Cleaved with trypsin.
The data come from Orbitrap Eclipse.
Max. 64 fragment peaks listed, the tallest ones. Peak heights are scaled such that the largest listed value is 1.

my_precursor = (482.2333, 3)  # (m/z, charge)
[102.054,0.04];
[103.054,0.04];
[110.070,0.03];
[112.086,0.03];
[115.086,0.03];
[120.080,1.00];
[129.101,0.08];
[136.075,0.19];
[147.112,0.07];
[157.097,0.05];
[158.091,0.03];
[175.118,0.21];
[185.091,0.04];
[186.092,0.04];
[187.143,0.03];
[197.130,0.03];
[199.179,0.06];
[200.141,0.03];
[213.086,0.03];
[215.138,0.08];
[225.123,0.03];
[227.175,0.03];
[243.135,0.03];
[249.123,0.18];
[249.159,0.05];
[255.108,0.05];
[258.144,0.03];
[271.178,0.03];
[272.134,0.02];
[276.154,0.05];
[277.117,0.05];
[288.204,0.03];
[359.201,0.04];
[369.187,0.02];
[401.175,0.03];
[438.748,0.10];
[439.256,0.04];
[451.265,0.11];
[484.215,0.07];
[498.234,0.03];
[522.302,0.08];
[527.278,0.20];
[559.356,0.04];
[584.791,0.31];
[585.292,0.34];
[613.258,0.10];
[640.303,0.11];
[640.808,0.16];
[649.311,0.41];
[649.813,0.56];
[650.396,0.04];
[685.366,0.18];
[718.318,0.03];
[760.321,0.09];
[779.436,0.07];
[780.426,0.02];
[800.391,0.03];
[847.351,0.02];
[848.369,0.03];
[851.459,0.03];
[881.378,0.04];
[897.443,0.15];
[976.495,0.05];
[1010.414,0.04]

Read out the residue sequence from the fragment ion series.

The neutral mass of the precursor (m/z 482.2333, 3+) is 1443.678 Da.

y ladder, read from the C-terminal end, beginning with water plus a proton (19.018):
y1 175.118: +156.100 = R
y2 288.204: +113.086 = L/I
y3 451.265: +163.061 = Y
y4 522.302: +71.037 = A
y5 685.366: +163.064 = Y
y6 800.391: +115.025 = D
y7 897.443: +97.052 = P
From the end of the y ladder to the whole peptide (MH+): 547.24 = a gap (residues unknown)

b ladder from the N-terminus, baseline proton = 1.007:
b2 277.117: +276.110 = a gap (could be E + F, in either order)
b? 760.321: +483.204 = a gap (residues unknown)

b 277.117 plus y 897.443 differs from the neutral mass plus two protons by 271.13 = a gap (could be D + R, in either order)

From these steps alone: [276.110][271.13]PDYAYLR. L is written for L/I.

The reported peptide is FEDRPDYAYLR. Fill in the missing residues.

- FE: calculated 276.111, observed 276.110
- DR: calculated 271.128, observed 271.13
Peptide mass: 1443.678 Da (calculated).

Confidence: 0.99
Fragment matches: 102.054 (imm E), 112.086 (imm R-NH3), 120.080 (imm F), 136.075 (imm Y), 158.091 (y1-NH3+), 175.118 (y1+), 185.091 (int(PD-CO)), 213.086 (int(PD)), 249.123 (a2+), 271.178 (y2-NH3+), 272.134 (int(DR)), 277.117 (b2+), 288.204 (y2+), 369.187 (int(DRP)), 401.175 (int(EDR)), 451.265 (y3+), 484.215 (int(DRPD)), 522.302 (y4+), 527.278 (y8++), 584.791 (y9++), 585.292 (y9++ M+1), 640.303 (y10-H2O++), 640.808 (y10-H2O++ M+1), 649.311 (y10++), 649.813 (y10++ M+1), 685.366 (y5+), 760.321 (b6+), 800.391 (y6+), 897.443 (y7+)